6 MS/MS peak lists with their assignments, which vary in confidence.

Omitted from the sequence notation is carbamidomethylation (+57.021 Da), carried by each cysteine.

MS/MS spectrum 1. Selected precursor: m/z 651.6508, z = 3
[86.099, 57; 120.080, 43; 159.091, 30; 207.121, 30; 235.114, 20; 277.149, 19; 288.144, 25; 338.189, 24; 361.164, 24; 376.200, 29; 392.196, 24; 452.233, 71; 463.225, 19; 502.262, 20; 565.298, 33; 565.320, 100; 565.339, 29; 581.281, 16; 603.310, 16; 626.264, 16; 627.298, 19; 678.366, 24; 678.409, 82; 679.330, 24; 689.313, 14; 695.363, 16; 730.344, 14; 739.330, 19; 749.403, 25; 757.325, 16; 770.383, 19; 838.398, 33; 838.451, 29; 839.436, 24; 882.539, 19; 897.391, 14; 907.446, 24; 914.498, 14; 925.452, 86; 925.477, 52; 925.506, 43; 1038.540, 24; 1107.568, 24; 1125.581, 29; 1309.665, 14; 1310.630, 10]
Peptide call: FSDLYMASLSCLLNYR - 90%
Monoisotopic mass: 1951.9172 Da; Error: +6.8 ppm; Organism: Homo sapiens; Neutral mass: 1951.931 Da; Stretches of unproven order: F1-L4, Y5-M6, S10-L12, N14-R16
Labelled peaks:
[86.099, 57 "immonium L/I"; 120.080, 43 "immonium F"; 159.091, 30 "n/a"; 207.121, 30 "n/a"; 235.114, 20 "n/a"; 277.149, 19 "n/a"; 288.144, 25 "n/a"; 338.189, 24 "n/a"; 361.164, 24 "n/a"; 376.200, 29 "n/a"; 392.196, 24 "n/a"; 452.233, 71 "y3"; 463.225, 19 "b4"; 502.262, 20 "n/a"; 565.298, 33 "y4"; 565.320, 100 "n/a"; 565.339, 29 "n/a"; 581.281, 16 "n/a"; 603.310, 16 "n/a"; 626.264, 16 "n/a"; 627.298, 19 "n/a"; 678.366, 24 "n/a"; 678.409, 82 "n/a"; 679.330, 24 "n/a"; 689.313, 14 "n/a"; 695.363, 16 "n/a"; 730.344, 14 "n/a"; 739.330, 19 "n/a"; 749.403, 25 "n/a"; 757.325, 16 "b6"; 770.383, 19 "n/a"; 838.398, 33 "n/a"; 838.451, 29 "n/a"; 839.436, 24 "n/a"; 882.539, 19 "n/a"; 897.391, 14 "b8-H2O"; 907.446, 24 "y7-H2O"; 914.498, 14 "n/a"; 925.452, 86 "y7"; 925.477, 52 "n/a"; 925.506, 43 "n/a"; 1038.540, 24 "y8"; 1107.568, 24 "y9-H2O"; 1125.581, 29 "y9"; 1309.665, 14 "n/a"; 1310.630, 10 "y11-NH3"]

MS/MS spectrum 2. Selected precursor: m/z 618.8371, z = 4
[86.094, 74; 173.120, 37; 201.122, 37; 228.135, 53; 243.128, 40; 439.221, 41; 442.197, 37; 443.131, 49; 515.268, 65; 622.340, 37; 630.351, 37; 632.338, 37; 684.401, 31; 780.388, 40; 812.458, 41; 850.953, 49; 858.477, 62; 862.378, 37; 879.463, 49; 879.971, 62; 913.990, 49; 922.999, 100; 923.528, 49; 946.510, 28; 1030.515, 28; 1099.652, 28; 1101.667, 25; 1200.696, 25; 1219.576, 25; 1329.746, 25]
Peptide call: SILNSLSGEELETLKVELEQLK - 90%
Monoisotopic mass: 2471.3371 Da; Error: -7.2 ppm; Organism: Homo sapiens; Neutral mass: 2471.319 Da; Stretches of unproven order: S1-I2, L3-S5, L14-K15, V16-K22
Labelled peaks:
[86.094, 74 "immonium L/I"; 173.120, 37 "n/a"; 201.122, 37 "b2"; 228.135, 53 "n/a"; 243.128, 40 "n/a"; 439.221, 41 "n/a"; 442.197, 37 "n/a"; 443.131, 49 "n/a"; 515.268, 65 "b5"; 622.340, 37 "n/a"; 630.351, 37 "n/a"; 632.338, 37 "n/a"; 684.401, 31 "n/a"; 780.388, 40 "n/a"; 812.458, 41 "n/a"; 850.953, 49 "y14 2+"; 858.477, 62 "y7"; 862.378, 37 "n/a"; 879.463, 49 "y15 2+"; 879.971, 62 "y15 2+ 13C"; 913.990, 49 "y16-H2O 2+"; 922.999, 100 "y16 2+"; 923.528, 49 "n/a"; 946.510, 28 "n/a"; 1030.515, 28 "b10"; 1099.652, 28 "y9"; 1101.667, 25 "n/a"; 1200.696, 25 "y10"; 1219.576, 25 "n/a"; 1329.746, 25 "y11"]

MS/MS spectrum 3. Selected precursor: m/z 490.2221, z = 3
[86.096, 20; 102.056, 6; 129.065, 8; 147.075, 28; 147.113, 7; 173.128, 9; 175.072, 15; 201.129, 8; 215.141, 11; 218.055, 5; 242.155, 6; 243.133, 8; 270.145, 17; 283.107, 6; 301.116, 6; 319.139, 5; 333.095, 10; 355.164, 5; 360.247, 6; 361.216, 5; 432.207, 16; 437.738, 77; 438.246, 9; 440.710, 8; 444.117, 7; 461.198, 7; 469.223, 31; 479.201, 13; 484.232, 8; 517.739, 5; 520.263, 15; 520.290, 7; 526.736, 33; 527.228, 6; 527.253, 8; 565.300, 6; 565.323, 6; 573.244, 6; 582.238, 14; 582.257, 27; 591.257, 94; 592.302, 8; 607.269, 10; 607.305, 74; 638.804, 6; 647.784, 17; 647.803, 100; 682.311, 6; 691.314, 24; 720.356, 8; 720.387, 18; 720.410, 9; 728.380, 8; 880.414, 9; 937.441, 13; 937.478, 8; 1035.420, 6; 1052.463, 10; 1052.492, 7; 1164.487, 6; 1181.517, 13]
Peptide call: SSLEDGCLSCGRK - 99%
Monoisotopic mass: 1467.6446 Da; Error: -0.1 ppm; Organism: Homo sapiens; Neutral mass: 1467.644 Da; Stretches of unproven order: C10-R12
Labelled peaks:
[86.096, 20 "immonium L/I"; 102.056, 6 "immonium E"; 129.065, 8 "n/a"; 147.075, 28 "a2"; 147.113, 7 "y1"; 173.128, 9 "n/a"; 175.072, 15 "b2"; 201.129, 8 "n/a"; 215.141, 11 "int(LE-CO)"; 218.055, 5 "n/a"; 242.155, 6 "n/a"; 243.133, 8 "int(LE)"; 270.145, 17 "b3-H2O"; 283.107, 6 "n/a"; 301.116, 6 "n/a"; 319.139, 5 "n/a"; 333.095, 10 "n/a"; 355.164, 5 "n/a"; 360.247, 6 "n/a"; 361.216, 5 "n/a"; 432.207, 16 "n/a"; 437.738, 77 "n/a"; 438.246, 9 "n/a"; 440.710, 8 "y7 2+"; 444.117, 7 "n/a"; 461.198, 7 "n/a"; 469.223, 31 "y8 2+"; 479.201, 13 "n/a"; 484.232, 8 "n/a"; 517.739, 5 "n/a"; 520.263, 15 "y4"; 520.290, 7 "n/a"; 526.736, 33 "y9 2+"; 527.228, 6 "n/a"; 527.253, 8 "n/a"; 565.300, 6 "n/a"; 565.323, 6 "n/a"; 573.244, 6 "n/a"; 582.238, 14 "n/a"; 582.257, 27 "y10-H2O 2+"; 591.257, 94 "y10 2+"; 592.302, 8 "n/a"; 607.269, 10 "n/a"; 607.305, 74 "y5"; 638.804, 6 "y11-H2O 2+"; 647.784, 17 "n/a"; 647.803, 100 "y11 2+"; 682.311, 6 "y12-H2O 2+"; 691.314, 24 "y12 2+"; 720.356, 8 "n/a"; 720.387, 18 "y6"; 720.410, 9 "n/a"; 728.380, 8 "n/a"; 880.414, 9 "y7"; 937.441, 13 "y8"; 937.478, 8 "n/a"; 1035.420, 6 "y9-NH3"; 1052.463, 10 "y9"; 1052.492, 7 "n/a"; 1164.487, 6 "y10-NH3"; 1181.517, 13 "y10"]

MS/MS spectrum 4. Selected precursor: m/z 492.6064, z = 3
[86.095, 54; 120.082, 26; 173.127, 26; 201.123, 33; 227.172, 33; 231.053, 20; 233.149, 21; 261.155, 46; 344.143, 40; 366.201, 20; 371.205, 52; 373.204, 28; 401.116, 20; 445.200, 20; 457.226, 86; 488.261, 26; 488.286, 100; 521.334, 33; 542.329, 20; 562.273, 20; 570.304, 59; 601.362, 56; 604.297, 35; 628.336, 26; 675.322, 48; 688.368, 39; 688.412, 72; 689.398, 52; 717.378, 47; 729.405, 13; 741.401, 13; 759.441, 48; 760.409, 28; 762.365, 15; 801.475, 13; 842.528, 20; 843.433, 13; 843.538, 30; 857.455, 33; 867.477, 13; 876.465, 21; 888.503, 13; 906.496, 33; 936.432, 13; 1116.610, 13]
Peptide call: ILDDIFASLVQNK - 99%
Monoisotopic mass: 1474.8031 Da; Error: -3.9 ppm; Organism: Homo sapiens; Neutral mass: 1474.797 Da; Stretches of unproven order: V10-Q11, N12-K13
Labelled peaks:
[86.095, 54 "immonium L/I"; 120.082, 26 "immonium F"; 173.127, 26 "int(SL-CO)"; 201.123, 33 "int(SL)"; 227.172, 33 "b2"; 231.053, 20 "n/a"; 233.149, 21 "n/a"; 261.155, 46 "y2"; 344.143, 40 "int(LDD)"; 366.201, 20 "n/a"; 371.205, 52 "y3-H2O"; 373.204, 28 "n/a"; 401.116, 20 "n/a"; 445.200, 20 "n/a"; 457.226, 86 "b4"; 488.261, 26 "n/a"; 488.286, 100 "y4"; 521.334, 33 "n/a"; 542.329, 20 "n/a"; 562.273, 20 "n/a"; 570.304, 59 "b5"; 601.362, 56 "y5"; 604.297, 35 "n/a"; 628.336, 26 "n/a"; 675.322, 48 "n/a"; 688.368, 39 "n/a"; 688.412, 72 "y6"; 689.398, 52 "n/a"; 717.378, 47 "b6"; 729.405, 13 "n/a"; 741.401, 13 "n/a"; 759.441, 48 "y7"; 760.409, 28 "n/a"; 762.365, 15 "n/a"; 801.475, 13 "n/a"; 842.528, 20 "n/a"; 843.433, 13 "n/a"; 843.538, 30 "n/a"; 857.455, 33 "b8-H2O"; 867.477, 13 "n/a"; 876.465, 21 "n/a"; 888.503, 13 "y8-H2O"; 906.496, 33 "y8"; 936.432, 13 "n/a"; 1116.610, 13 "y10-H2O"]

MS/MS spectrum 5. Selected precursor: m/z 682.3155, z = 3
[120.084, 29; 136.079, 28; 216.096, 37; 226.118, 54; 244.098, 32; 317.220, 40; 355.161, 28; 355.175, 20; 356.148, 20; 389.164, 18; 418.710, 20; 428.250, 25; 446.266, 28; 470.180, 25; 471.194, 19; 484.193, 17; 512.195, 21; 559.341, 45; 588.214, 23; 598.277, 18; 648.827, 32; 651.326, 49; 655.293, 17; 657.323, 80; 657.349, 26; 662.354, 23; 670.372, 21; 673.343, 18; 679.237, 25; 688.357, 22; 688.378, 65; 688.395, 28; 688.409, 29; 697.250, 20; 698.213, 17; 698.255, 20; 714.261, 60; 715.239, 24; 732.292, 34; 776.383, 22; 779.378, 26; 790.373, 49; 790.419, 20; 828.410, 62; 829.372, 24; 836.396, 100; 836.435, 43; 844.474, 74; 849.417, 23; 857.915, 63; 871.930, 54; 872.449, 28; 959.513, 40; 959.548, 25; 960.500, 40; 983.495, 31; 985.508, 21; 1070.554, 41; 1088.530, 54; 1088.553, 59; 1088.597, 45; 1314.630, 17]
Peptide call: NENTEGSPQEDGVELEGLK - 90%
Monoisotopic mass: 2043.9233 Da; Error: +0.7 ppm; Organism: Homo sapiens; Neutral mass: 2043.925 Da; Stretches of unproven order: N1-E2, N3-S7, P8-Q9, G12-V13, G17-K19
Labelled peaks:
[120.084, 29 "n/a"; 136.079, 28 "n/a"; 216.096, 37 "a2"; 226.118, 54 "n/a"; 244.098, 32 "b2"; 317.220, 40 "y3"; 355.161, 28 "int(PQE)"; 355.175, 20 "n/a"; 356.148, 20 "n/a"; 389.164, 18 "n/a"; 418.710, 20 "n/a"; 428.250, 25 "y4-H2O"; 446.266, 28 "y4"; 470.180, 25 "n/a"; 471.194, 19 "n/a"; 484.193, 17 "n/a"; 512.195, 21 "n/a"; 559.341, 45 "y5"; 588.214, 23 "n/a"; 598.277, 18 "n/a"; 648.827, 32 "y12-NH3 2+"; 651.326, 49 "n/a"; 655.293, 17 "n/a"; 657.323, 80 "y12 2+"; 657.349, 26 "n/a"; 662.354, 23 "n/a"; 670.372, 21 "y6-H2O"; 673.343, 18 "n/a"; 679.237, 25 "n/a"; 688.357, 22 "n/a"; 688.378, 65 "n/a"; 688.395, 28 "y6"; 688.409, 29 "n/a"; 697.250, 20 "n/a"; 698.213, 17 "n/a"; 698.255, 20 "n/a"; 714.261, 60 "b7-H2O"; 715.239, 24 "b7-NH3"; 732.292, 34 "b7"; 776.383, 22 "n/a"; 779.378, 26 "n/a"; 790.373, 49 "n/a"; 790.419, 20 "n/a"; 828.410, 62 "n/a"; 829.372, 24 "n/a"; 836.396, 100 "n/a"; 836.435, 43 "n/a"; 844.474, 74 "y8"; 849.417, 23 "n/a"; 857.915, 63 "n/a"; 871.930, 54 "n/a"; 872.449, 28 "n/a"; 959.513, 40 "y9"; 959.548, 25 "n/a"; 960.500, 40 "n/a"; 983.495, 31 "n/a"; 985.508, 21 "n/a"; 1070.554, 41 "y10-H2O"; 1088.530, 54 "n/a"; 1088.553, 59 "y10"; 1088.597, 45 "n/a"; 1314.630, 17 "n/a"]

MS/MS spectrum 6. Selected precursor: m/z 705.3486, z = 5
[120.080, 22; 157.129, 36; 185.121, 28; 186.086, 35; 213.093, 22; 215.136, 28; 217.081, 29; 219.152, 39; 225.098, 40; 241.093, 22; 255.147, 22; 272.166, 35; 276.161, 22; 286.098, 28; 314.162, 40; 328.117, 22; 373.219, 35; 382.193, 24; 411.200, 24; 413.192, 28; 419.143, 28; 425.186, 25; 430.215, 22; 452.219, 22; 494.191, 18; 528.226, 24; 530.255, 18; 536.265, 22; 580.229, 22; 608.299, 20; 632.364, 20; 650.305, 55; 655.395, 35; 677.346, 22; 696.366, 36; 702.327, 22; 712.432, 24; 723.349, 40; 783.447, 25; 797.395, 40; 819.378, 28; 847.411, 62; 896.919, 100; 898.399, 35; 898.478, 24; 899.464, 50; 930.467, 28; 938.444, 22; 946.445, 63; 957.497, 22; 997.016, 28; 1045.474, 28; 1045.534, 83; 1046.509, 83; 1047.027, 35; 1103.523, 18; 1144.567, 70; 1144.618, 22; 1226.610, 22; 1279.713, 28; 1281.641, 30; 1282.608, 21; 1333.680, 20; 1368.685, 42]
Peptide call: AIGQAGSLTSSEDTLTVVTADHSHVFTFGGYTPR - 60%
Neutral mass: 3521.707 Da
Labelled peaks:
[120.080, 22 "immonium F"; 157.129, 36 "n/a"; 185.121, 28 "n/a"; 186.086, 35 "n/a"; 213.093, 22 "n/a"; 215.136, 28 "n/a"; 217.081, 29 "n/a"; 219.152, 39 "n/a"; 225.098, 40 "n/a"; 241.093, 22 "n/a"; 255.147, 22 "y2-NH3"; 272.166, 35 "n/a"; 276.161, 22 "n/a"; 286.098, 28 "n/a"; 314.162, 40 "n/a"; 328.117, 22 "n/a"; 373.219, 35 "y3"; 382.193, 24 "n/a"; 411.200, 24 "n/a"; 413.192, 28 "n/a"; 419.143, 28 "n/a"; 425.186, 25 "n/a"; 430.215, 22 "n/a"; 452.219, 22 "n/a"; 494.191, 18 "n/a"; 528.226, 24 "n/a"; 530.255, 18 "n/a"; 536.265, 22 "n/a"; 580.229, 22 "n/a"; 608.299, 20 "n/a"; 632.364, 20 "n/a"; 650.305, 55 "n/a"; 655.395, 35 "n/a"; 677.346, 22 "n/a"; 696.366, 36 "n/a"; 702.327, 22 "n/a"; 712.432, 24 "n/a"; 723.349, 40 "n/a"; 783.447, 25 "n/a"; 797.395, 40 "y7"; 819.378, 28 "n/a"; 847.411, 62 "n/a"; 896.919, 100 "y16 2+"; 898.399, 35 "n/a"; 898.478, 24 "n/a"; 899.464, 50 "n/a"; 930.467, 28 "n/a"; 938.444, 22 "n/a"; 946.445, 63 "y17 2+"; 957.497, 22 "n/a"; 997.016, 28 "n/a"; 1045.474, 28 "n/a"; 1045.534, 83 "n/a"; 1046.509, 83 "y19 2+"; 1047.027, 35 "n/a"; 1103.523, 18 "n/a"; 1144.567, 70 "y10"; 1144.618, 22 "n/a"; 1226.610, 22 "n/a"; 1279.713, 28 "n/a"; 1281.641, 30 "y11"; 1282.608, 21 "n/a"; 1333.680, 20 "n/a"; 1368.685, 42 "y12"]

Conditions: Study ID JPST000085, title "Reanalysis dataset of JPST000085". Sample source (organism): Homo sapiens. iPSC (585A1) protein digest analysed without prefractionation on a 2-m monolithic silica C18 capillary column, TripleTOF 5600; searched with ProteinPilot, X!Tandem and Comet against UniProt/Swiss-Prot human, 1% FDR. Protease: trypsin. Instrument: TripleTOF 5600.